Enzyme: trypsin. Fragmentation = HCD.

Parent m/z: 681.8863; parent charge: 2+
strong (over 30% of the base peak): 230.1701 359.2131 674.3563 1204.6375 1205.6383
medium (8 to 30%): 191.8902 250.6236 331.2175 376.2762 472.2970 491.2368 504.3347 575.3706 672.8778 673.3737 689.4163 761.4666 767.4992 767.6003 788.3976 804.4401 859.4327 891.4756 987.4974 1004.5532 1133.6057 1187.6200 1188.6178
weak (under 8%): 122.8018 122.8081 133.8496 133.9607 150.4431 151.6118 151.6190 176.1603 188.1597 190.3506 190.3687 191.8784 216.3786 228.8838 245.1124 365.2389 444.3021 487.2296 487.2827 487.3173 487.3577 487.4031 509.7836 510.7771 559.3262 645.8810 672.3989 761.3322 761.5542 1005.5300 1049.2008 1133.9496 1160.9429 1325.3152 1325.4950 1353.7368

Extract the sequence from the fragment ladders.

Precursor m/z 681.8863 at 2+ works out to 1361.758 Da neutral mass.

The y ions, taken from the C-terminus, build up from water plus a proton (19.018):
y1 376.2762: +357.2584 = K(+229.16)
y2 504.3347: +128.0585 = Q
y3 575.3706: +71.0359 = A
y4 689.4163: +114.0457 = N
y5 804.4401: +115.0238 = D
y6 891.4756: +87.0355 = S
y7 1004.5532: +113.0776 = L/I
Intact peptide (MH+) less the final y ion: 358.21 = E with the terminal +229.16

b series, read from the N-terminus, beginning at a proton (1.007):
b1 359.2131: +358.2058 = E with the terminal +229.16
b2 472.2970: +113.0839 = L/I
b3 559.3262: +87.0292 = S
b4 674.3563: +115.0301 = D
b5 788.3976: +114.0413 = N
b6 859.4327: +71.0351 = A
b7 987.4974: +128.0647 = Q
(MH+ - H2O) less the final b ion: 357.26 = K(+229.16)

Peptide: [TMT6plex]-EISDNAQK[TMT6plex] | calculated mass: 1361.756 Da. Telling L from I takes more than these masses.

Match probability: 99%
Fragment annotation: 376.2762 = y1, 504.3347 = y2, 575.3706 = y3, 689.4163 = y4, 804.4401 = y5, 891.4756 = y6, 1004.5532 = y7, 359.2131 = b1, 472.2970 = b2, 559.3262 = b3, 674.3563 = b4, 788.3976 = b5, 859.4327 = b6, 987.4974 = b7, 331.2175 = a1, 444.3021 = a2, 672.8778 = parent-H2O(2+), 673.3737 = parent-NH3(2+), 230.1701 = intact tag